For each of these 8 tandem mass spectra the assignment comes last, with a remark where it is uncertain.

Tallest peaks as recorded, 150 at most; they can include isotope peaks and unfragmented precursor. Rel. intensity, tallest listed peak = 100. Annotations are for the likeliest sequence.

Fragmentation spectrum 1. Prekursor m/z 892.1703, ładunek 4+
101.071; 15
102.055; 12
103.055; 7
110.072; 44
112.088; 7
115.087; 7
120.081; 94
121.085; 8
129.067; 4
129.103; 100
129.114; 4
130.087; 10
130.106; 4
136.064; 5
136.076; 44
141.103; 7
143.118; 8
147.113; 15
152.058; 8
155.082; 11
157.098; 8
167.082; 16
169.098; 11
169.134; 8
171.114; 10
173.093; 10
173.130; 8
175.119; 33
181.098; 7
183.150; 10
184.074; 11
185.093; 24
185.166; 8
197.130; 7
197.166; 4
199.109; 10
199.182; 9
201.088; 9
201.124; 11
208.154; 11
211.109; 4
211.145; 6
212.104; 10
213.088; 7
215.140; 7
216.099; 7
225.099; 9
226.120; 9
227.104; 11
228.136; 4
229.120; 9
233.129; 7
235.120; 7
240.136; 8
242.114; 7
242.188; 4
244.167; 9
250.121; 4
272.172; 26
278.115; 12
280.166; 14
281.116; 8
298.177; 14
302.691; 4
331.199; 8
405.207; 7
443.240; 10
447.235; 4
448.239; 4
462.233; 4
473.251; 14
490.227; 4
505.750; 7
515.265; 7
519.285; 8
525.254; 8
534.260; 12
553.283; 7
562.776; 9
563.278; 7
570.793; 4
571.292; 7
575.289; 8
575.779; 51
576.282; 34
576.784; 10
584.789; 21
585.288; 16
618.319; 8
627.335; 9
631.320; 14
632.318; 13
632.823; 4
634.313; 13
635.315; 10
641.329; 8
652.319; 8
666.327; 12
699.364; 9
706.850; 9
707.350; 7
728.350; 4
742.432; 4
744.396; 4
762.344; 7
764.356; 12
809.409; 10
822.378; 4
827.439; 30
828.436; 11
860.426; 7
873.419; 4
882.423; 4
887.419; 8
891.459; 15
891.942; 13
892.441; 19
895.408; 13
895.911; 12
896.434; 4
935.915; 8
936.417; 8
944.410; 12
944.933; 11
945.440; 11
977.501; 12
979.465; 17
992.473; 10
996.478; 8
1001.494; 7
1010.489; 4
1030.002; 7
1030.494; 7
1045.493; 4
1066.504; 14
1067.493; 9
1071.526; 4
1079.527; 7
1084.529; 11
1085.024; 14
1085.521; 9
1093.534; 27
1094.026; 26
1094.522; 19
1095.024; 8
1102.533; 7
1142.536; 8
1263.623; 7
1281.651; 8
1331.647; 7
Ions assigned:
Imm-E 102.055
Imm-H 110.072
Imm-R-NH3 112.088
Imm-F 120.081
Imm-F M+1 121.085
Imm-R 129.114
y1 175.119
b2 242.188
IPS-H2O internal 280.166
IPS internal 298.177
b8++ 462.233
y4 473.251
b9++ 505.750
b10-H2O++ 525.254
b10++ 534.260
b11-H2O++ 575.779
b11-H2O++ M+1 576.282
b11-H2O++ M+2 576.784
b11++ 584.789
b11++ M+1 585.288
y6 631.320
y6 M+1 632.318
b12++ 641.329
b6 699.364
y14-H3PO4++ 706.850
y14-H3PO4++ M+1 707.350
y15-H3PO4++ 764.356
y8 827.439
y8 M+1 828.436
precursor-H2O++++ 887.419
y17-H3PO4++ 895.408
y17-H3PO4++ M+1 895.911
y17++ 944.410
y18-H3PO4++ 944.933
y18-H3PO4++ M+1 945.440
b9-H2O 992.473
y19-H3PO4++ 1001.494
b9 1010.489
b10 1067.493
b20++ 1071.526
y21-H3PO4++ 1093.534
y21-H3PO4++ M+1 1094.026
y21-H3PO4++ M+2 1094.522
y21-H3PO4++ M+3 1095.024
y21++ 1142.536
b12-H2O 1263.623
b12 1281.651
Interpretation: KLNIDDSHSGTIPSIVFDDSEGRSS(+79.97)PVGTPNSR as its M+1 isotope
Match probability: 60%
Alternatives: KLNIDDSHSGTIPSIVFDDS(+79.97)EGRSSPVGTPNSR as its M+1 isotope 15%; KLNIDDSHSGTIPSIVFDDSEGRS(+79.97)SPVGTPNSR as its M+1 isotope 15%
These differ only in where the modification sits.

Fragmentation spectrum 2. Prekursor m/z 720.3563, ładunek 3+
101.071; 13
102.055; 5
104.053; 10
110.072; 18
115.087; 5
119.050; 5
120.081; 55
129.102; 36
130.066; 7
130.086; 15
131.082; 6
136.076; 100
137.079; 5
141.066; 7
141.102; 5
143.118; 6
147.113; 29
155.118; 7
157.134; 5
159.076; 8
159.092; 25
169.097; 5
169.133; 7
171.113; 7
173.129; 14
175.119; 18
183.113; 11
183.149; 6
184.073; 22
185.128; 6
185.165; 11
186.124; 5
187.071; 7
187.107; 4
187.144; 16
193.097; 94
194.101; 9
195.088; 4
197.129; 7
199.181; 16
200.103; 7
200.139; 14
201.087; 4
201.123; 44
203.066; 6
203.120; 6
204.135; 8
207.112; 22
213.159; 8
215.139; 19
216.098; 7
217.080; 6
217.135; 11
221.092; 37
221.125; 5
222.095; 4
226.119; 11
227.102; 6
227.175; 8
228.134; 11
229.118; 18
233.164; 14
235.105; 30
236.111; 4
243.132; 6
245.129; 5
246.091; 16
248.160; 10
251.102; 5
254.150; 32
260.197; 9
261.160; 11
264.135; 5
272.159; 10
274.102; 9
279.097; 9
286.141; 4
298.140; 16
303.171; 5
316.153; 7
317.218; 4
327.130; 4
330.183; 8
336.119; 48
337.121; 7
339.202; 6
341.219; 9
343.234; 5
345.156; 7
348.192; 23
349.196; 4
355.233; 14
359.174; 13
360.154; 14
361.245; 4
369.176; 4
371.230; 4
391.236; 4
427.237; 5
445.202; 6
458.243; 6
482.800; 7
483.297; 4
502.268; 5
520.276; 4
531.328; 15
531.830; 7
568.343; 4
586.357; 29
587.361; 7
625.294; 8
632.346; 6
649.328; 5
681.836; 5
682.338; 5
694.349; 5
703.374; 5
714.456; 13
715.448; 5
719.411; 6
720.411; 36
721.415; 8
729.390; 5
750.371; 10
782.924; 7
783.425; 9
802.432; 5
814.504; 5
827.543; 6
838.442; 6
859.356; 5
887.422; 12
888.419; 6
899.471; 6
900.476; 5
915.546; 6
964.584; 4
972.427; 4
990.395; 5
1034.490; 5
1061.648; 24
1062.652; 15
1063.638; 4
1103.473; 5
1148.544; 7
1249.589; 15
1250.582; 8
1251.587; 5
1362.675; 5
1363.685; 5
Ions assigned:
Imm-E 102.055
Imm-M 104.053
Imm-H 110.072
Imm-F 120.081
y1-H2O 129.102
y1-NH3 130.086
Imm-Y 136.076
Imm-Y M+1 137.079
y1 147.113
a2 193.097
a2 M+1 194.101
b2 221.092
b2 M+1 222.095
y2 260.197
DIS-H2O internal 298.140
DIS internal 316.153
ISF-H2O internal 330.183
b3 336.119
b3 M+1 337.121
ISF internal 348.192
ISF internal M+1 349.196
y3 391.236
y4-H2O 502.268
y4 520.276
y10++ 625.294
y5 649.328
y11++ 681.836
y11++ M+1 682.338
y6 750.371
y7 887.422
y7 M+1 888.419
y8 1034.490
y9 1148.544
y10 1249.589
y10 M+1 1250.582
y10 M+2 1251.587
y11 1362.675
y11 M+1 1363.685
Interpretation: GYDISFLITNFHTEEMLK as its M+1 isotope
Match probability: 99%
Alternatives: -
Calculated monoisotopic mass: 2157.0452 Da; Explained intensity: 39%

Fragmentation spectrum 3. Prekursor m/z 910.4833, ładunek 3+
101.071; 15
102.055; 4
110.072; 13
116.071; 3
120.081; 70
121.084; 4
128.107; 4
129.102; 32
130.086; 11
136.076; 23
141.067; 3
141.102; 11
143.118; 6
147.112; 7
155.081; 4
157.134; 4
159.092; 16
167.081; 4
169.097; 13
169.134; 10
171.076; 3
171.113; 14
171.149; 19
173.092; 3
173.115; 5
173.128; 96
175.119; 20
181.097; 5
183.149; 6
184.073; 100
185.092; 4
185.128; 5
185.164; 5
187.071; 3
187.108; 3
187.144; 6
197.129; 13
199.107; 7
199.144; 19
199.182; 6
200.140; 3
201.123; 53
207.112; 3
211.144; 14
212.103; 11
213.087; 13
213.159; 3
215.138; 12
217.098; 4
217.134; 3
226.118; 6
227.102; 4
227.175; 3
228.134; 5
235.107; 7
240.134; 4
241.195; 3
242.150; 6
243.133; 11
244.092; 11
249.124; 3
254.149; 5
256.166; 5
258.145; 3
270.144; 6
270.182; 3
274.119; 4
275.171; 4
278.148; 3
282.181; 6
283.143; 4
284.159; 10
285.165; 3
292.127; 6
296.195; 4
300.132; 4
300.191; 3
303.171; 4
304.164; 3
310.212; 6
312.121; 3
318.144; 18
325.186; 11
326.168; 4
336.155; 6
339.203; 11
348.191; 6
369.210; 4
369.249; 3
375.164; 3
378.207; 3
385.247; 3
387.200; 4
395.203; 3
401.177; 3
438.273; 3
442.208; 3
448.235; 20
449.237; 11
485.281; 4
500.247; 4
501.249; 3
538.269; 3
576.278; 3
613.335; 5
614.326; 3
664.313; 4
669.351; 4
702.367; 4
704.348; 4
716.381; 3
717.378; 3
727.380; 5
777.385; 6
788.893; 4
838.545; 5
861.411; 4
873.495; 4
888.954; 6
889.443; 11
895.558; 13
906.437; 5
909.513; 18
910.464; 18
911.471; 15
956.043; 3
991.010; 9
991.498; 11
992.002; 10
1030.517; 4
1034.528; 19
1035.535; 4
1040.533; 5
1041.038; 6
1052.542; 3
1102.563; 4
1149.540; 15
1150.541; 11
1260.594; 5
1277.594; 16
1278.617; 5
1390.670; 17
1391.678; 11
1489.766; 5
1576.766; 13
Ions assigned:
Imm-Q 101.071
Imm-E 102.055
Imm-F 120.081
Imm-F M+1 121.084
a2 173.128
y1 175.119
b2 201.123
LVG internal 270.182
GFS-H2O internal 274.119
ISV-H2O internal 282.181
GFS internal 292.127
ISV internal 300.191
VGF internal 304.164
FST-H2O internal 318.144
FST internal 336.155
b3 348.191
y3 448.235
FSTL internal 449.237
y5 664.313
y6 777.385
y13++ 788.893
y15++ 888.954
y7 906.437
y17++ 991.010
y8 1034.528
y8 M+1 1035.535
y18++ 1040.533
y18++ M+1 1041.038
y9 1149.540
y9 M+1 1150.541
y10-NH3 1260.594
y10 1277.594
y11 1390.670
y11 M+1 1391.678
y12 1489.766
y13 1576.766
Interpretation: TVFSTLVGFSISVIQDKELTDLC(+57.02)R as its M+1 isotope
Match probability: 99%
Alternatives: -
Calculated monoisotopic mass: 2727.4153 Da; Explained intensity: 38%

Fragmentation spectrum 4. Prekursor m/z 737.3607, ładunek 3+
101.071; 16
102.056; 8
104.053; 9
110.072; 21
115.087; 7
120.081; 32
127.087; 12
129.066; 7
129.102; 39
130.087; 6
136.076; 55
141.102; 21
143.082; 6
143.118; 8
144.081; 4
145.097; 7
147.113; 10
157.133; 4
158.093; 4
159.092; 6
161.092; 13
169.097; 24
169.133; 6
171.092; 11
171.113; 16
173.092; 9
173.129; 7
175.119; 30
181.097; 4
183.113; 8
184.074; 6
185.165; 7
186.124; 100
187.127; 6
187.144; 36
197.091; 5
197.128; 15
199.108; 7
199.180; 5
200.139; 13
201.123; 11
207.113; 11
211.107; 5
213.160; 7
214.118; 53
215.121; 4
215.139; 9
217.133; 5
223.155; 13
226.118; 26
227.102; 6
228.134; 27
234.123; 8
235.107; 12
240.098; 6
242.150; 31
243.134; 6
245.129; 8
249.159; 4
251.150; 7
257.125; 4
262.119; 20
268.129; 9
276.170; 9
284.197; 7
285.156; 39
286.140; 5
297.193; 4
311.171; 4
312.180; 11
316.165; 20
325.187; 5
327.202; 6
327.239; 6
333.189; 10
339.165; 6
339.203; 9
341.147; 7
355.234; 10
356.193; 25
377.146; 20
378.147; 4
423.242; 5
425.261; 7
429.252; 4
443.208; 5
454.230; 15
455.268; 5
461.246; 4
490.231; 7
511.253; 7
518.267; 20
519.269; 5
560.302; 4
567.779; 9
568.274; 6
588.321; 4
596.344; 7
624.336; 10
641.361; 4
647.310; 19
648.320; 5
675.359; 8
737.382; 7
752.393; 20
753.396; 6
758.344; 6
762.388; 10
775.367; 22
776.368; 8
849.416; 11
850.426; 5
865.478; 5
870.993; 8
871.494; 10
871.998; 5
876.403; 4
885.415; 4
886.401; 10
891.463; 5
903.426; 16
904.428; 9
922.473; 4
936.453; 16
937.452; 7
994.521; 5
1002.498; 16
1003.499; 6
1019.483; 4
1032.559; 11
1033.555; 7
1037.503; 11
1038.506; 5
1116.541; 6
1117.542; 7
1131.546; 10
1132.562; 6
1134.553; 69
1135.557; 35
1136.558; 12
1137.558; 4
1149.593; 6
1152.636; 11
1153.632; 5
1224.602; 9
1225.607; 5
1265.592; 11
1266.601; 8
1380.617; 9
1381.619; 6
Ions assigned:
Imm-M 104.053
Imm-H 110.072
Imm-F 120.081
Imm-Y 136.076
y1-NH3 158.093
y1 175.119
a2 186.124
a2 M+1 187.127
b2-NH3 197.091
b2 214.118
b2 M+1 215.121
VAA internal 242.150
b3-NH3 268.129
AVI internal 284.197
b3 285.156
PTS internal 286.140
y2 312.180
VIN internal 327.202
b4-NH3 339.165
AAVI internal 355.234
b4 356.193
NFD internal 377.146
NFD internal M+1 378.147
y3 425.261
INFD internal 490.231
y10++ 567.779
y4 588.321
y5 675.359
y6 762.388
y7 849.416
y7 M+1 850.426
y8 936.453
y8 M+1 937.452
y9-H2O 1019.483
y9 1037.503
y9 M+1 1038.506
y10-H2O 1116.541
y10-H2O M+1 1117.542
y10 1134.553
y10 M+1 1135.557
y10 M+2 1136.558
y10 M+3 1137.558
y11 1265.592
y11 M+1 1266.601
y12 1380.617
y12 M+1 1381.619
Interpretation: NVAAVINFDMPTSSSSYIHR as its M+1 isotope
Match probability: 85%
Alternatives: NVAAVIN(+0.98)FDMPTSSSSYIHR 10%
The extra dalton could be deamidation or an isotope peak.
Calculated monoisotopic mass: 2208.0634 Da; Explained intensity: 44%

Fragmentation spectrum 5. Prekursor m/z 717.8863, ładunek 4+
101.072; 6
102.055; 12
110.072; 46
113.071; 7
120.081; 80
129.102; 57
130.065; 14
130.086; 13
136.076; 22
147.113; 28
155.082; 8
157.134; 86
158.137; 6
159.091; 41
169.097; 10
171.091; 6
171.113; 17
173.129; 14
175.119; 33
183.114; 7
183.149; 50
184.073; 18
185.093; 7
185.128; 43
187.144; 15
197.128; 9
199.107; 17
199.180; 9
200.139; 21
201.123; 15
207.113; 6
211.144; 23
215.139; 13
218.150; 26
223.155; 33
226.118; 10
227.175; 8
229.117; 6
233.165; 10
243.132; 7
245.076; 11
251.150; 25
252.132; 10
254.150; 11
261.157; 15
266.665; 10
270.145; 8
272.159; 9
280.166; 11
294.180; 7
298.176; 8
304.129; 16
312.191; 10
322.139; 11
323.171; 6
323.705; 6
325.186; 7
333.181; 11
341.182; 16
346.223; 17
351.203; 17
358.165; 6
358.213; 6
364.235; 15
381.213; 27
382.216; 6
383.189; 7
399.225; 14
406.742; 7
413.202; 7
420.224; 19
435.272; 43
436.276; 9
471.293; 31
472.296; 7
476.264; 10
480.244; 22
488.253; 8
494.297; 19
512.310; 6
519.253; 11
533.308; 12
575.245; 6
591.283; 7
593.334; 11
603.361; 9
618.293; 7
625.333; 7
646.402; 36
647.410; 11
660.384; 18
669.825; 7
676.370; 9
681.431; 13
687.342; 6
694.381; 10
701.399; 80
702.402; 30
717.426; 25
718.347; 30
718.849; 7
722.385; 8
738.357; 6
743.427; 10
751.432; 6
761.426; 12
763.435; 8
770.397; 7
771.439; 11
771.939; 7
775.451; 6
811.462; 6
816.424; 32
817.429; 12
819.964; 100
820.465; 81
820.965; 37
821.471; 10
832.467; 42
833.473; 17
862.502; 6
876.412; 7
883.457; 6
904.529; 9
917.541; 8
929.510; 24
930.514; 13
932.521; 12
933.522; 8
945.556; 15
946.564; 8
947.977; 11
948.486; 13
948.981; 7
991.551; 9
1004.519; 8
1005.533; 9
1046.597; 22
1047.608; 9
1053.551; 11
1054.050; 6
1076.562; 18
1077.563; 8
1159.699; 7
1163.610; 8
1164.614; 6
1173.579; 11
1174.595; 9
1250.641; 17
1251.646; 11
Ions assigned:
Imm-E 102.055
Imm-H 110.072
y1-H2O 129.102
y1-NH3 130.086
y1 147.113
Imm-W 159.091
y2-H2O 200.139
y2-NH3 201.123
y2 218.150
a2 223.155
PAG internal 226.118
b2 251.150
b5++ 266.665
IPS-H2O internal 280.166
TPI-H2O internal 294.180
IPS internal 298.176
TPI internal 312.191
y3 333.181
b3-H2O 346.223
b3 364.235
b8++ 381.213
PSLD internal 413.202
b4 435.272
b4 M+1 436.276
y4 519.253
b6 603.361
PIEER internal 625.333
b7 660.384
PIEERP internal 722.385
b8-H2O 743.427
b8 761.426
y7 876.412
y15++ 883.457
y16++ 947.977
y16++ M+1 948.486
y16++ M+2 948.981
y17++ 1004.519
y10 1173.579
Interpretation: HIIAPAGTPIEERPPIPSLDELWDAK as its M+3 isotope
Match probability: 99%
Alternatives: -
Calculated monoisotopic mass: 2864.5072 Da; Explained intensity: 26%

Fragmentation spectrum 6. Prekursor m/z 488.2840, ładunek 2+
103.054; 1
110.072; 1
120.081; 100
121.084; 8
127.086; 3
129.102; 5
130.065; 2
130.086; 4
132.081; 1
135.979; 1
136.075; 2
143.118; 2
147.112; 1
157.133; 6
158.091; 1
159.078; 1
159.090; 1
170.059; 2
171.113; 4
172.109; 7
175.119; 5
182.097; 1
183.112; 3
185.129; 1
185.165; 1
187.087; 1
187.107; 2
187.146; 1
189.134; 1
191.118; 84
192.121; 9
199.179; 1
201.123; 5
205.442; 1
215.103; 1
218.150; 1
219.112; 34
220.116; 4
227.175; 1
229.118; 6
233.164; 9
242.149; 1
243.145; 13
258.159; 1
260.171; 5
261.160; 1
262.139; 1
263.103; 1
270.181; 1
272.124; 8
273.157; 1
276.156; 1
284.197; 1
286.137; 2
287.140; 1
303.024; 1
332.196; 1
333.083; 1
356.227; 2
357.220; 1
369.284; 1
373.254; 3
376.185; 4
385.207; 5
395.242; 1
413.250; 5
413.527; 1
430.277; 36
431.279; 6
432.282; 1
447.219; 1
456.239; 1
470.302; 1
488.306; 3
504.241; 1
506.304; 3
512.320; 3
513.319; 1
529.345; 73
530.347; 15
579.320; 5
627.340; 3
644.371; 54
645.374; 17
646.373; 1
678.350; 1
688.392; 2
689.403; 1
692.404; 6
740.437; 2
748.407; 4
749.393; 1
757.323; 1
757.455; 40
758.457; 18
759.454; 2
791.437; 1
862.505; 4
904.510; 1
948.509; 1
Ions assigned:
Imm-F 120.081
Imm-F M+1 121.084
GL-CO internal 143.118
LA-CO internal 157.133
GL internal 171.113
y1-NH3 172.109
LA internal 185.129
DV-CO internal 187.107
y1 189.134
a2 191.118
a2 M+1 192.121
LD-CO internal 201.123
DV internal 215.103
b2 219.112
b2 M+1 220.116
LD internal 229.118
FL-CO internal 233.164
GLA internal 242.149
y2-NH3 243.145
y2 260.171
FL internal 261.160
VGL internal 270.181
DVG internal 272.124
b3 332.196
y3-NH3 356.227
y3 373.254
FLD internal 376.185
LDVG internal 385.207
y4-NH3 413.250
y4 430.277
y4 M+1 431.279
y4 M+2 432.282
b4 447.219
y5-NH3 512.320
y5-NH3 M+1 513.319
y5 529.345
y5 M+1 530.347
y6-NH3 627.340
y6 644.371
y6 M+1 645.374
y6 M+2 646.373
y7 757.455
y7 M+1 758.457
y7 M+2 759.454
Interpretation: AFLDVGLAR(+14.02)
Match probability: 90%
Alternatives: -
Calculated monoisotopic mass: 974.5549 Da; Mass error: -1.5 ppm; Explained intensity: 87%

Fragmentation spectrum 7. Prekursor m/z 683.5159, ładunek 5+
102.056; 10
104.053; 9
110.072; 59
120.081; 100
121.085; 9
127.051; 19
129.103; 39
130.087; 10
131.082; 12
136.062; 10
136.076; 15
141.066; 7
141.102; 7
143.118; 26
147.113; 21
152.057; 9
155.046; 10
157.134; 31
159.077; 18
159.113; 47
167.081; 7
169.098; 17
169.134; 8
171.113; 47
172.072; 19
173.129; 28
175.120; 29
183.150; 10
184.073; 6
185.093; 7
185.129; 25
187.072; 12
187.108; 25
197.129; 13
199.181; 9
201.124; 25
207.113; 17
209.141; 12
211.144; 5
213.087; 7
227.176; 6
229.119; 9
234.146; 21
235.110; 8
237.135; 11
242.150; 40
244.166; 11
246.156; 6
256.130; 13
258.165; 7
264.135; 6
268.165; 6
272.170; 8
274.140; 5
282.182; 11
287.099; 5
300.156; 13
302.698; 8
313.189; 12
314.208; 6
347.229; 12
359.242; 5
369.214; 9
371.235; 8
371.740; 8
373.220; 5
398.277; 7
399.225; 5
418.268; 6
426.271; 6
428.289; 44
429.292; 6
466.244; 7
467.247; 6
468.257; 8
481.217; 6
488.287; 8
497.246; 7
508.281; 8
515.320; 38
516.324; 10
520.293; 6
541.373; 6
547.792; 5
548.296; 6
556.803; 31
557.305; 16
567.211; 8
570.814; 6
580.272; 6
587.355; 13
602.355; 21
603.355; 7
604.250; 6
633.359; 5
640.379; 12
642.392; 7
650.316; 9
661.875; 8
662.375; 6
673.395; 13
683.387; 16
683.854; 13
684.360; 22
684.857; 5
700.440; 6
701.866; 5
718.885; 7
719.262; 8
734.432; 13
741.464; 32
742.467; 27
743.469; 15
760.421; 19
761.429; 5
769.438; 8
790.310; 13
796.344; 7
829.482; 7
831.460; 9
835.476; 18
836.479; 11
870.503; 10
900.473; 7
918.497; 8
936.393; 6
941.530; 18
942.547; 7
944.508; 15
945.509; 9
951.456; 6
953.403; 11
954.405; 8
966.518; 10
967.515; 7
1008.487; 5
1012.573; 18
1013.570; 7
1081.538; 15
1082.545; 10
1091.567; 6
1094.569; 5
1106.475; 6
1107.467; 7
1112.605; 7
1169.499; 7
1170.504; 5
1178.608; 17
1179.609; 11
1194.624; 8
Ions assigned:
Imm-H 110.072
Imm-F 120.081
Imm-F M+1 121.085
y1-H2O 129.103
y1-NH3 130.087
y1 147.113
b2-NH3 155.046
b2 172.072
y4-NH3++ 201.124
y2 234.146
PSA internal 256.130
y5++ 258.165
SVS internal 274.140
PAL internal 282.182
b3 287.099
LAD internal 300.156
SLL internal 314.208
y3 347.229
SPAL internal 369.214
y4 418.268
y11++ 508.281
y5 515.320
y5 M+1 516.324
y12-H2O++ 547.792
y12-NH3++ 548.296
y12++ 556.803
y12++ M+1 557.305
y6 602.355
y6 M+1 603.355
y7 673.395
y8 760.421
y8 M+1 761.429
y9 831.460
y10-H2O 900.473
y10 918.497
b10-NH3 936.393
y21-H3PO4++ 951.456
b10 953.403
b10 M+1 954.405
y12-H2O 1094.569
y12 1112.605
b12-H2O 1169.499
b12-H2O M+1 1170.504
Interpretation: GNDSVSHANAFSLLADAGDHPGS(+79.97)PPSASASPALSK as its M+1 isotope
Match probability: 40%
Alternatives: GNDSVSHANAFS(+79.97)LLADAGDHPGSPPSASASPALSK as its M+1 isotope 35%; GNDS(+79.97)VSHANAFSLLADAGDHPGSPPSASASPALSK as its M+1 isotope 10%; GNDSVS(+79.97)HANAFSLLADAGDHPGSPPSASASPALSK as its M+1 isotope 5%
These differ only in where the modification sits.

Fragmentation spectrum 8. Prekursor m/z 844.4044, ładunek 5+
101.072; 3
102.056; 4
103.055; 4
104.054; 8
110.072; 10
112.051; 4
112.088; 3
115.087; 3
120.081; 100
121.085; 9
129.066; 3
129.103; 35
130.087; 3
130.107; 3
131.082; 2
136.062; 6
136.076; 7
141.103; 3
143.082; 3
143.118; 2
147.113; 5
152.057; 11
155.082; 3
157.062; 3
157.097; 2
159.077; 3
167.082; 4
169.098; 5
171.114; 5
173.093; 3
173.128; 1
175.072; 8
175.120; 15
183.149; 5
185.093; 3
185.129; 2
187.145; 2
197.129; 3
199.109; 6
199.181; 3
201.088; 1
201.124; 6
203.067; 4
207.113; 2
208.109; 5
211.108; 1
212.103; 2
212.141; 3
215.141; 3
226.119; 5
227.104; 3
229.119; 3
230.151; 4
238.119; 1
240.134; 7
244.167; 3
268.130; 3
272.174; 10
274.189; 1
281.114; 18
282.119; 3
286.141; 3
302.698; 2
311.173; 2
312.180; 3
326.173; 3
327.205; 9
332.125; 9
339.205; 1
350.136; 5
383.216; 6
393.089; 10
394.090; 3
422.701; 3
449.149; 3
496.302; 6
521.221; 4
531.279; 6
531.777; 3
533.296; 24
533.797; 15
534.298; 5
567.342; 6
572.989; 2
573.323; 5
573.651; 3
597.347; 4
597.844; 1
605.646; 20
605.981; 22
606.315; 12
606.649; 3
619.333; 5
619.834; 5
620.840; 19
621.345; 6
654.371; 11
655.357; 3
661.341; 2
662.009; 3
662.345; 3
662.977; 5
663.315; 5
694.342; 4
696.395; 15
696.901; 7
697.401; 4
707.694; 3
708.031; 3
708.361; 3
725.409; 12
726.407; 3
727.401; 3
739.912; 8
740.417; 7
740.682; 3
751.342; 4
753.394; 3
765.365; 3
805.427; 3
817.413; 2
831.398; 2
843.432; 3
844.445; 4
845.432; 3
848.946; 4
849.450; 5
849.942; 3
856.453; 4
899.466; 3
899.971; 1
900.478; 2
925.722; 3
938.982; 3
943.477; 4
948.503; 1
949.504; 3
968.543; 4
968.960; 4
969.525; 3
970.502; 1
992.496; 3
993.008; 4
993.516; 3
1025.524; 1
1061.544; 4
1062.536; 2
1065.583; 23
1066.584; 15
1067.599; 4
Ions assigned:
Imm-Q 101.072
Imm-E 102.056
Imm-M 104.054
Imm-R-NH3 112.088
Imm-F 120.081
Imm-F M+1 121.085
AS-CO internal 131.082
Imm-Y 136.076
TA-H2O internal 155.082
SP-CO internal 157.097
AS internal 159.077
SP-H2O internal 167.082
PT-CO internal 171.114
TA internal 173.093
a2 175.072
y1 175.120
SP internal 185.093
LT-CO internal 187.145
LT-H2O internal 197.129
PT internal 199.109
b2 203.067
PN internal 212.103
TK-H2O internal 212.141
LT internal 215.141
PQ internal 226.119
TK internal 230.151
PTS-H2O internal 268.130
y2 272.174
PTS internal 286.141
PTK internal 327.205
b3-H2O 332.125
b3 350.136
y9++ 533.296
y9++ M+1 533.797
y9++ M+2 534.298
y10++ 597.347
y10++ M+1 597.844
y12++ 696.395
y12++ M+1 696.901
y12++ M+2 697.401
y6-H2O 725.409
y6-H2O M+1 726.407
y13++ 739.912
y13++ M+1 740.417
b7 751.342
y14++ 805.427
y15++ 848.946
y15++ M+1 849.450
y16++ 899.466
y16++ M+1 899.971
y16++ M+2 900.478
y17-H2O++ 938.982
y8 968.543
y9 1065.583
y9 M+1 1066.584
Interpretation: DSFASSRPNTSYNKGEQLTAS(+79.97)PTSMSPTKPPQQSQKPR as its M+2 isotope
Match probability: 45%
Alternatives: DSFASSRPNTS(+79.97)YNKGEQLTASPTSMSPTKPPQQSQKPR as its M+2 isotope 10%; DSFASSRPNTSYNKGEQLT(+79.97)ASPTSMSPTKPPQQSQKPR as its M+2 isotope 10%; DSFASSRPNT(+79.97)SYNKGEQLTASPTSMSPTKPPQQSQKPR as its M+2 isotope 10%
These differ only in where the modification sits.

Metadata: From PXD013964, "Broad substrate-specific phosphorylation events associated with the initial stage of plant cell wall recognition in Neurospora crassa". Sample species: Neurospora crassa. Cleavage enzyme: trypsin. The mass spectrometer was Q Exactive.